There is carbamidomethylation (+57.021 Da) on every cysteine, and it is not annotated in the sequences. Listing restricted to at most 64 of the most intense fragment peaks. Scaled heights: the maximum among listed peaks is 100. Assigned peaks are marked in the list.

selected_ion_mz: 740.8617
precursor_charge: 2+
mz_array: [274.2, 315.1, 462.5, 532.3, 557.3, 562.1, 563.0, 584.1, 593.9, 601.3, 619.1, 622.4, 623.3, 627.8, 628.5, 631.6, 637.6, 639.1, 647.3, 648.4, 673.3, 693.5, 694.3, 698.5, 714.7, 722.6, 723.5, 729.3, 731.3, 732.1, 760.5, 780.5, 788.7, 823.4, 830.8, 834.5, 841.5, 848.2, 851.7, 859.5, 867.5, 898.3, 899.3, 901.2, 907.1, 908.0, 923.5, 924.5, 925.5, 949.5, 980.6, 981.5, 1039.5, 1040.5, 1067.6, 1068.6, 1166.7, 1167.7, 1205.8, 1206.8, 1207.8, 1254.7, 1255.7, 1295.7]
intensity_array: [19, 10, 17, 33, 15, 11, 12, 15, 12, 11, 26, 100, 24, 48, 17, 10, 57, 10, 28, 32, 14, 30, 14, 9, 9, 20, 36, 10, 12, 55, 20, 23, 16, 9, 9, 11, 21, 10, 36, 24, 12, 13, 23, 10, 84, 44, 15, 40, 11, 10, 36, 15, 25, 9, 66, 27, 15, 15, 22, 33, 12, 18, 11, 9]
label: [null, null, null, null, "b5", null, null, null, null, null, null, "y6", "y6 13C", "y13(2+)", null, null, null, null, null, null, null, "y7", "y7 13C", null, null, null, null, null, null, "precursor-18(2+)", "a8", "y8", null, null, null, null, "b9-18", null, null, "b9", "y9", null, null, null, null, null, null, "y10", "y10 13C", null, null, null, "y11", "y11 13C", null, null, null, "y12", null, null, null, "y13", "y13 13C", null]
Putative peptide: LLSQDGSSAPGSSFK
P(correct): 0.99
PTMs: none
Calculated mass: 1479.7205 Da
Intensity explained: 35%
Bonds covered: 8 of 14
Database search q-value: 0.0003
Residues whose order the peaks leave open: P10-K15

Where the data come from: Sampled organism(s): Chlamydomonas reinhardtii. Conditions of this sample: run type: fraction series; strain: UTEX 2337 (cell wall-less); material: whole cells; extract: nuclear extract (CelLytic PN kit); method: size exclusion fractionation (BioSep-SEC-s4000), Orbitrap Fusion; fraction: 34. Enzyme used for proteolysis: trypsin. Fragment m/z values are accurate only to about 0.5.